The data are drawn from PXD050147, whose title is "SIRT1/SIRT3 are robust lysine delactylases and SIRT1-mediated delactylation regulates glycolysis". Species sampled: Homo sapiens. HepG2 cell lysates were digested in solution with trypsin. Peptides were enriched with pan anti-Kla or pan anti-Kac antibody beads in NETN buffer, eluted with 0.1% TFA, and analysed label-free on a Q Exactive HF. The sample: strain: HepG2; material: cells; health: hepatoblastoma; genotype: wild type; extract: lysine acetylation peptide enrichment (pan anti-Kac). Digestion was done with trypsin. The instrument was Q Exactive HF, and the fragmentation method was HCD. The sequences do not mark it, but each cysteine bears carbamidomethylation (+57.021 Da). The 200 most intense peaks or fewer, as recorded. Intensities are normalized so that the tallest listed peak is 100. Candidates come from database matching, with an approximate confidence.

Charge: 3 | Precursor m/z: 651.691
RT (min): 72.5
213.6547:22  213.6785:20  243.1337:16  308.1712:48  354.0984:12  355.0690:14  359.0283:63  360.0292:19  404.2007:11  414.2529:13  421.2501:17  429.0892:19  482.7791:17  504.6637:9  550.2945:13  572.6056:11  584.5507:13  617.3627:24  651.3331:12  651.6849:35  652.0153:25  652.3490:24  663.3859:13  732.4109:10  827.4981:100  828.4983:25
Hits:
- K[+42.0106]HLEINPDHPIVETLR: 0.90
PTMs: acetylation on K1
Monoisotopic mass: 1952.0480 Da
Explained intensity: 61%
Bond coverage: 7 of 15
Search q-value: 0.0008
From protein: Heat shock protein HSP 90-beta (HSP90AB1, P08238)
Observed mass: 1952.051 Da
Order not fixed by the main ion series: K1-H2, N6-D8, P10-I11, V12-R16
Peak annotations: LE internal at 243.1337, b2 at 308.1712, y7^2 at 414.2529, b3 at 421.2501, y8^2 at 482.7791, b4 at 550.2945, y5 at 617.3627, precursor^3 at 651.6849, precursor^3 13C at 652.0153, precursor^3 13C2 at 652.3490, b5 at 663.3859, y7 at 827.4981, y7 13C at 828.4983